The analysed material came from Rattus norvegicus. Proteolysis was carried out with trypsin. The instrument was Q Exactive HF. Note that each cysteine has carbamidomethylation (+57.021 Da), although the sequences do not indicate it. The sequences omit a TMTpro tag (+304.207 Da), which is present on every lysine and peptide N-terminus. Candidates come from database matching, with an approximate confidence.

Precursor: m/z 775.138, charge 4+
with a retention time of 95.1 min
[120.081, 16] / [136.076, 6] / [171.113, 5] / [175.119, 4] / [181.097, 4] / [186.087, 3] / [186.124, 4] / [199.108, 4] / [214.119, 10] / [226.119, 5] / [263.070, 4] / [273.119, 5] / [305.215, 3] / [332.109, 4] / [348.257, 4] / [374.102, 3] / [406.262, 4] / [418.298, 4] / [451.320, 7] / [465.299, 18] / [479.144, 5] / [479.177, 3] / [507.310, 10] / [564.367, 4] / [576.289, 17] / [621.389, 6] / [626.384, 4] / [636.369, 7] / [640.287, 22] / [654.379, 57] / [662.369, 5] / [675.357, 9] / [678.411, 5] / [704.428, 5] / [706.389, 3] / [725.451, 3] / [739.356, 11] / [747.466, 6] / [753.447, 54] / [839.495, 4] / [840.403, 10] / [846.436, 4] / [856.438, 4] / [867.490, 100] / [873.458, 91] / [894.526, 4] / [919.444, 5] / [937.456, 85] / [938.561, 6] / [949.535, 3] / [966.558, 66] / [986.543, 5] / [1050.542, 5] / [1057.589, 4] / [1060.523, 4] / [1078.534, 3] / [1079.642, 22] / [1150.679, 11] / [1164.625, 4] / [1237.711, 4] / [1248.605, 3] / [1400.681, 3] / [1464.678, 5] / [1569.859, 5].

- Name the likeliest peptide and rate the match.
  1) TTFVNVIASGQFSEDM(ox)IPTVGFNM(ox)R - confident

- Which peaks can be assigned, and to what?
  120.081: immonium F, 171.113: int PT-CO, 175.119: y1+, 181.097: int PT-H2O, 186.087: int GQ, 186.124: int VN-CO, 199.108: int PT, 214.119: int VN, 263.070: int DM(ox), 273.119: int SGQ, 305.215: cleaved tag, 332.109: int SED, 406.262: b1+, 479.144: int SEDM(ox), 479.177: int FSED, 507.310: b2+, 576.289: y5-CH4SO+, 626.384: a3+, 636.369: b3-H2O+, 640.287: y5+, 654.379: b3+, 675.357: y6-CH4SO+, 725.451: a4+, 739.356: y6+, 753.447: b4+, 839.495: a5+, 840.403: y7+, 867.490: b5+, 873.458: y8-CH4SO+, 919.444: y8-H2O+, 937.456: y8+, 938.561: a6+, 949.535: b6-NH3+, 966.558: b6+, 986.543: y9-CH4SO+, 1050.542: y9+, 1079.642: b7+, 1150.679: b8+, 1237.711: b9+, 1248.605: y11-CH4SO+, 1464.678: y13-CH4SO+, 1569.859: b12+

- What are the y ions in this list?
  y1, y5, y6, y7, y8 and y9.

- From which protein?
  ADP-ribosylation factor-like protein 8B (Arl8b, Q66HA6), residues 34 to 58 (other genes whose proteins hold it: 1).

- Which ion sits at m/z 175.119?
  The signal at m/z 175.119 is annotated y1+: the last residue (R), charge 1+.